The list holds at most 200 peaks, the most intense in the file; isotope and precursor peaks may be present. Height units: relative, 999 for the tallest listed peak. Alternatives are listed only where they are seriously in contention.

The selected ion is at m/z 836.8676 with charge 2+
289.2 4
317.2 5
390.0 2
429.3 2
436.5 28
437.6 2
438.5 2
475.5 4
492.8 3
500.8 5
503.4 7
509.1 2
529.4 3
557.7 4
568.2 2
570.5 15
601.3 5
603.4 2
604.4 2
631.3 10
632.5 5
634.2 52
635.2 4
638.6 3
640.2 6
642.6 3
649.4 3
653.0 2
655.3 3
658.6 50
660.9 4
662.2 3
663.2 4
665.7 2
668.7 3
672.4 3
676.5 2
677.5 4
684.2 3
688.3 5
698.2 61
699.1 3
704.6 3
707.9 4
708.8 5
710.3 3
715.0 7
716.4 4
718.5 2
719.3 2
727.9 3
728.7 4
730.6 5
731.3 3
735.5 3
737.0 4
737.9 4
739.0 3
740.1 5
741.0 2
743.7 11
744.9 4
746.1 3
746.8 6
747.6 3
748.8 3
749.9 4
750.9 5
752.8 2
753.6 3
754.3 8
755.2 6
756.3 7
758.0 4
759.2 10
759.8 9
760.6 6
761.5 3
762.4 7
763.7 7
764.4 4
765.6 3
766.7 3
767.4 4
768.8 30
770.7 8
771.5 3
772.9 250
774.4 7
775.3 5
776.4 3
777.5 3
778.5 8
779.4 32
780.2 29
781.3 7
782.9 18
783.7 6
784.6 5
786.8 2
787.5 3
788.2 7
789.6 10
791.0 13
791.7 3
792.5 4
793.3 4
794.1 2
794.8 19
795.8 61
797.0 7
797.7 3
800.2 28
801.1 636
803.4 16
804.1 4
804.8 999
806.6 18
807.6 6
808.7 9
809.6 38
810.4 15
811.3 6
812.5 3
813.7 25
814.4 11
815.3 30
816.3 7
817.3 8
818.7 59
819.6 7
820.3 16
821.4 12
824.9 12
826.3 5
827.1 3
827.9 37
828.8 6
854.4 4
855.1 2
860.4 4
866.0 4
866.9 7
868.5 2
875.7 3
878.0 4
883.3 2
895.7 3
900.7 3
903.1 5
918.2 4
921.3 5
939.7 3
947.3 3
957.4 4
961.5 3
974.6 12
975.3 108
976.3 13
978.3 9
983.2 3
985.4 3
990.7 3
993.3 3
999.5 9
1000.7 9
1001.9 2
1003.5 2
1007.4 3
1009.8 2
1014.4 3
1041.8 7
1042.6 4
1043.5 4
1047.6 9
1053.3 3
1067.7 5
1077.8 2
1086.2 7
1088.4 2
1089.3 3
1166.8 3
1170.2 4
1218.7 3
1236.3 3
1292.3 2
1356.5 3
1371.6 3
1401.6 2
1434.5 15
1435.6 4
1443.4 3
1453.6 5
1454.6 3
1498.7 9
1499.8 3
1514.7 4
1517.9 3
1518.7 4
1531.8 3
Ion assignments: 698.2 = y6 | 975.3 = b7 | 827.9 = parent-H2O++ | 699.1 = y6 isotope | 976.3 = b7 isotope
Match: [TMT6plex]-SWQGTADGGM[Oxidation]M[Oxidation]DR (0.60) or something else (0.40)

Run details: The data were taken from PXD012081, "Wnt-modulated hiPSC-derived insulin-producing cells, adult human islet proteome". The sample was sourced from Homo sapiens. The proteins were cleaved with trypsin. MS instrument: Orbitrap Fusion | fragmentation: CID. Fragment tolerance: 0.5 m/z.